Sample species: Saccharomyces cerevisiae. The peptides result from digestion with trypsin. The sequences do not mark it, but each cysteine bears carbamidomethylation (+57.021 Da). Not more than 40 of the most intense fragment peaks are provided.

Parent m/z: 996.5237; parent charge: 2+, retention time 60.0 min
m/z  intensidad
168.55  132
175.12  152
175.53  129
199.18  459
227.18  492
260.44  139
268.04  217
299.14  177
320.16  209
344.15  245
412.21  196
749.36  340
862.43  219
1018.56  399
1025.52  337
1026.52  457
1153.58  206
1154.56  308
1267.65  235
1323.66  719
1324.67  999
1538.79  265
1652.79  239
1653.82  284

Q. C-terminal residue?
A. Arginine, i.e. R.

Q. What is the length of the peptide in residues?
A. A total of 17 residues.

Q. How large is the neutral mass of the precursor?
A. By the relation M = (m/z − 1.00728) × 2, M is 1991.033 Da.

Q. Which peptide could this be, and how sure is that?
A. ILLDDVGLQYICATLER [99%]

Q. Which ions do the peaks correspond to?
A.
mz,ion
175.12,y1
199.18,a2
227.18,b2
344.15,internal-LDD
749.36,y6
862.43,y7
1025.52,y8
1153.58,y9
1323.66,y11
1324.67,y11 isotope
1652.79,y14

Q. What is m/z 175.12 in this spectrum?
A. The ion at m/z 175.12 is y1, corresponding to the last residue (R), charge 1+.

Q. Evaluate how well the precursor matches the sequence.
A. Compared with the calculated m/z (996.5272), the error amounts to -3.5 ppm.

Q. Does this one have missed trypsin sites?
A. Missed cleavages: none.

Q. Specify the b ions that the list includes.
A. b2.